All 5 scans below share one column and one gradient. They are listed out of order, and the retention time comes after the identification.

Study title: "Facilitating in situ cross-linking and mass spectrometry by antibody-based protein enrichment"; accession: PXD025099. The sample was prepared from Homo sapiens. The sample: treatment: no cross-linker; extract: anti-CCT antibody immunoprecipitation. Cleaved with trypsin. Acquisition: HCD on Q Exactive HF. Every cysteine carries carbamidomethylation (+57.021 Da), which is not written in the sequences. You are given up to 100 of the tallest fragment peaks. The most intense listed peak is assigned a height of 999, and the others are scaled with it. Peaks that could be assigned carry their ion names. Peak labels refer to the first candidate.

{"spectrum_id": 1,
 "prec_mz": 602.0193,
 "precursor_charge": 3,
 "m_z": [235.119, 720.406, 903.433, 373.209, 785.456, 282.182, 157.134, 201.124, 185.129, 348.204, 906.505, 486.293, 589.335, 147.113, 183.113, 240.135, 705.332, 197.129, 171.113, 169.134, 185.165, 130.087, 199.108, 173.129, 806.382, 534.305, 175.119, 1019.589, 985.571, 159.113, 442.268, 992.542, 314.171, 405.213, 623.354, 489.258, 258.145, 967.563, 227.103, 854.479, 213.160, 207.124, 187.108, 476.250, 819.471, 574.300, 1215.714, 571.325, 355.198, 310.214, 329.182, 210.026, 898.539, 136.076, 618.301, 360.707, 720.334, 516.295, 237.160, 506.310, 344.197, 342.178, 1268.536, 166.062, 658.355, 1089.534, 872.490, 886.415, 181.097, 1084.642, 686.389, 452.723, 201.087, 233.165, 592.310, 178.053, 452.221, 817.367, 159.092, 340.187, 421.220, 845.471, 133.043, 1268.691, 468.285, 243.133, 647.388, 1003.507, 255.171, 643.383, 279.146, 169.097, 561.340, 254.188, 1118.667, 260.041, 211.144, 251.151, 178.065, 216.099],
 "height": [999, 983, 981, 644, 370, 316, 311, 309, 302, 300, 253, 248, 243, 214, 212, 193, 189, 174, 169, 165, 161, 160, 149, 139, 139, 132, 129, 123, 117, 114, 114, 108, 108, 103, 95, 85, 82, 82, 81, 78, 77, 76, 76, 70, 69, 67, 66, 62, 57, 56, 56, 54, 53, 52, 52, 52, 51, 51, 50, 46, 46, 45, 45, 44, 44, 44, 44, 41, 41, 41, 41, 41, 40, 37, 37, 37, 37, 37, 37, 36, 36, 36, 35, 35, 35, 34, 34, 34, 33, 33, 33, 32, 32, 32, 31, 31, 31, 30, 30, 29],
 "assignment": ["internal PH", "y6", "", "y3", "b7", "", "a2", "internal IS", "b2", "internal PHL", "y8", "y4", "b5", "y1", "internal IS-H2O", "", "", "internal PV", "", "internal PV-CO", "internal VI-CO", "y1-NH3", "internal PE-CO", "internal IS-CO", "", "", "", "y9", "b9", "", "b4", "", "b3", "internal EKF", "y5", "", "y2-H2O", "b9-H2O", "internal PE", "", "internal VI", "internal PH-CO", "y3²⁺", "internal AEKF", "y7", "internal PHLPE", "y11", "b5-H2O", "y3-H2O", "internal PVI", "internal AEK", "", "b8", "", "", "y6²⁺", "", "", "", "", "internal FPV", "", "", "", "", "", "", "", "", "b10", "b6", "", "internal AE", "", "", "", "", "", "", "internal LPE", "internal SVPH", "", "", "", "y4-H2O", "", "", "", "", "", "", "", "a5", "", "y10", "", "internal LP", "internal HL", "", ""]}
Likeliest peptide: LAEKFPVISVPHLPEK - near certain
RT (min): 76.1

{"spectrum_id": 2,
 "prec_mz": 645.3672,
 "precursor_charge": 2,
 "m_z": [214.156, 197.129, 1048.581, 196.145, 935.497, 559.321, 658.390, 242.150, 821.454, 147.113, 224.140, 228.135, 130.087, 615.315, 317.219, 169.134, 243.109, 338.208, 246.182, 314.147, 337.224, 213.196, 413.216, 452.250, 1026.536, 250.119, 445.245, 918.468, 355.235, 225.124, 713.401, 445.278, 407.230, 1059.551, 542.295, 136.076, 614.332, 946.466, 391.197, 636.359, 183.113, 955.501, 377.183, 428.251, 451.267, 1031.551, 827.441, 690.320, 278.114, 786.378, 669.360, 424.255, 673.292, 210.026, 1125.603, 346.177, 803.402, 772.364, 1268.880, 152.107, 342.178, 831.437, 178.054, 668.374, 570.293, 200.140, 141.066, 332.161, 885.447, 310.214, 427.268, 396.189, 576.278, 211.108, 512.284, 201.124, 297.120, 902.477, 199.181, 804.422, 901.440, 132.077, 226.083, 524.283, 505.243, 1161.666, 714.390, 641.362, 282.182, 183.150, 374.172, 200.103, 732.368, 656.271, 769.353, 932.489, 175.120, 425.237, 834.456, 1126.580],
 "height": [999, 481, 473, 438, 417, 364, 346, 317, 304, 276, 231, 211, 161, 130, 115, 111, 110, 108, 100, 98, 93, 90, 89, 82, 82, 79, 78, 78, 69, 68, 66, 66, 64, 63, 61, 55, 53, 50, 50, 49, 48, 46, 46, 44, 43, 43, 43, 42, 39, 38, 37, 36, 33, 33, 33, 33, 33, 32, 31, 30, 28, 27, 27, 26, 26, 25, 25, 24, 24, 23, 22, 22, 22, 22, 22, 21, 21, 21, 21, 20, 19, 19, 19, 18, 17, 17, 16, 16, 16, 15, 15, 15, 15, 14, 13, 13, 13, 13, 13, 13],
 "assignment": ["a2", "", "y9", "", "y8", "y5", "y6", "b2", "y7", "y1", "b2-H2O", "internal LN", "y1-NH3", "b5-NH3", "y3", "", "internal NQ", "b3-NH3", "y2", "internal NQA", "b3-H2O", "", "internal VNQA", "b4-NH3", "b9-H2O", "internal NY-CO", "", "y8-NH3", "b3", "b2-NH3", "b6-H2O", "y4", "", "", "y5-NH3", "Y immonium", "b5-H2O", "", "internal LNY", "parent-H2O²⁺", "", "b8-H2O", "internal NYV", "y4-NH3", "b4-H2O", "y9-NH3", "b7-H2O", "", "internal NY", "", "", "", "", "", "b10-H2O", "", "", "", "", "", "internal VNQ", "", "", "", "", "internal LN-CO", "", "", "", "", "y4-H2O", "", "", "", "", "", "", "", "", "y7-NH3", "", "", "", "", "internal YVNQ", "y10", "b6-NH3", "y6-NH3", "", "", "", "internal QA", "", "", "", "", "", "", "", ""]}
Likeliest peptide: QILNYVNQAVK - near certain
RT (min): 71.9

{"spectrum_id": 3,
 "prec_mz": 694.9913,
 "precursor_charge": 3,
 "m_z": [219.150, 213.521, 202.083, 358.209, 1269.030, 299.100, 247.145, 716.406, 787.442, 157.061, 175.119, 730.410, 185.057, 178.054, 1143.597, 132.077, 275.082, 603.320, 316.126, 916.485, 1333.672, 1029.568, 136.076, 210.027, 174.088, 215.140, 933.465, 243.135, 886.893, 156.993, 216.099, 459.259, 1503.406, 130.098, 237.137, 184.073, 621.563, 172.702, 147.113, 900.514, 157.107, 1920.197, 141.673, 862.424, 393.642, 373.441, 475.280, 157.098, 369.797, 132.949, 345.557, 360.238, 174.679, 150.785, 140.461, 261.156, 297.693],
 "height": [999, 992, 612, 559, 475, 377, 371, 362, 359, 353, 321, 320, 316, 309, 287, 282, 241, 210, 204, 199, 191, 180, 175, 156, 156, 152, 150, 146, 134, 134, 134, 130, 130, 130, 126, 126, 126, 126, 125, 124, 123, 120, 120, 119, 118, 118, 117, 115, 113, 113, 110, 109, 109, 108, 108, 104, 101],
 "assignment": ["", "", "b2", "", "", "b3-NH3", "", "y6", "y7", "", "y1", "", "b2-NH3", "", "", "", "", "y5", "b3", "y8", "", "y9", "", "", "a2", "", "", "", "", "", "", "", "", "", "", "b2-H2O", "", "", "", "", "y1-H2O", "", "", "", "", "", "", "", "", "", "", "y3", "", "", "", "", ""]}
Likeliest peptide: SNNCFQSSELEALENGKR - near certain
RT (min): 71.5

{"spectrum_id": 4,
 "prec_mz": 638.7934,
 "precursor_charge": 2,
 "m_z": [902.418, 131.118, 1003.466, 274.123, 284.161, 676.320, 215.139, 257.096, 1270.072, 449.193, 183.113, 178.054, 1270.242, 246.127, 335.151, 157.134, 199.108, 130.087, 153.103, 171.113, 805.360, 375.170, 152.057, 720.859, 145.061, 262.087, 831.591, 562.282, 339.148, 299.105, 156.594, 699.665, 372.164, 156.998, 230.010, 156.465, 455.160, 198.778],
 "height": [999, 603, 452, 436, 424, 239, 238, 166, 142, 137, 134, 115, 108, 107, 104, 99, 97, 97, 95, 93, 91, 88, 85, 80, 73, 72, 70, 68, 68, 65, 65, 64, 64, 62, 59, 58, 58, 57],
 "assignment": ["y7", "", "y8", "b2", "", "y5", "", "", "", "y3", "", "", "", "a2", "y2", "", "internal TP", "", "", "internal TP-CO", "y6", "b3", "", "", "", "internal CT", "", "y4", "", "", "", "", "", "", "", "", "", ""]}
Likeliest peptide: LCTPENINCR - near certain
RT (min): 62.6

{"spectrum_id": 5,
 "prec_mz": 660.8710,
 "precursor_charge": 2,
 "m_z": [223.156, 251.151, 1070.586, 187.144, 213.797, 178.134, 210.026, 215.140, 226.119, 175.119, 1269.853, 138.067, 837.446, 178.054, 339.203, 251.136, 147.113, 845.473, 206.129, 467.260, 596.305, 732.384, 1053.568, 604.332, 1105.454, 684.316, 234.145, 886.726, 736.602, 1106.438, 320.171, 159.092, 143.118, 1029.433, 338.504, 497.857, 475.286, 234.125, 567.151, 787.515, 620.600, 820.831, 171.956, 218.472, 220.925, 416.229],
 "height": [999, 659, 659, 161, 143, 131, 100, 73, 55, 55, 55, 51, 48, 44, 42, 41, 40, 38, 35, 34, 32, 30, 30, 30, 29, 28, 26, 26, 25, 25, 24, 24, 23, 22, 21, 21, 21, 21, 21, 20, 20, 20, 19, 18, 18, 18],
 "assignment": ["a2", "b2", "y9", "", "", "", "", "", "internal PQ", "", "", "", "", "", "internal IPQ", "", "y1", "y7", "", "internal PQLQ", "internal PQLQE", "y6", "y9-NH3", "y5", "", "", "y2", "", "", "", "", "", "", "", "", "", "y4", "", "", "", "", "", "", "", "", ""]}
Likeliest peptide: HIPQLQEQLSK - near certain
RT (min): 64.2